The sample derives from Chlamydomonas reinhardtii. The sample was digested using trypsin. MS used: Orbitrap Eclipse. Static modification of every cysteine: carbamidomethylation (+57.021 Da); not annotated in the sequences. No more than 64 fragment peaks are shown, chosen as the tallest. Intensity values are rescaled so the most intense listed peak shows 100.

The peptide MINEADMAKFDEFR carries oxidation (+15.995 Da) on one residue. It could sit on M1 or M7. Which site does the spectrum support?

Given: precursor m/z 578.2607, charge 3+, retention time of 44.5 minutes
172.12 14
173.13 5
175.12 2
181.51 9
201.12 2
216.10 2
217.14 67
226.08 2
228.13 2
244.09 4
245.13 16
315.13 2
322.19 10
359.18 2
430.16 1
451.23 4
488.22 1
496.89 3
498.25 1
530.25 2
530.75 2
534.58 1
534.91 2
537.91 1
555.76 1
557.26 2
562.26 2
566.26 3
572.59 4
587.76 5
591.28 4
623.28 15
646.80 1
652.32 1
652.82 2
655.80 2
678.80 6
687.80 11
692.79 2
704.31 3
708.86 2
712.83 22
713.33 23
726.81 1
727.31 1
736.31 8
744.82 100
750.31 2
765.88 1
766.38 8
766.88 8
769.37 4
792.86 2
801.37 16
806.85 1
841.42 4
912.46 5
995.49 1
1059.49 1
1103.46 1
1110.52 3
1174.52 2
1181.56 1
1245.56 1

The peptide is MINEADM[+15.9949]AKFDEFR; the site is M7. A modification at M7 accounts for b2 at 245.13, y12^2 at 744.82 and y13^2 at 801.37, whereas one at M1 does not.

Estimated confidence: 0.99
Identified fragments:
mz,ion
744.82,y12^2
217.14,a2
713.33,y5
712.83,y12-64^2
801.37,y13^2
245.13,b2
623.28,y10^2
687.80,y11^2
322.19,y2
736.31,y12-17^2
678.80,y11-18^2
587.76,y9^2
912.46,y7
572.59,precursor-17^3
769.37,y13-64^2
244.09,internal NE
451.23,y3
841.42,y6
591.28,y10-64^2
566.26,y4
1110.52,y9-64
496.89,y12^3
216.10,internal NE-28
175.12,y1
226.08,internal NE-18
359.18,b3
655.80,y11-64^2
530.75,y8^2 isotope
792.86,y13-17^2
315.13,internal NEA
534.91,y13^3 isotope
1174.52,y9
530.25,y8^2
228.13,internal IN
430.16,internal NEAD
1245.56,y10
488.22,b4
1059.49,y8
995.49,y8-64
498.25,y8-64^2
534.58,y13^3
555.76,y9-64^2
1181.56,y10-64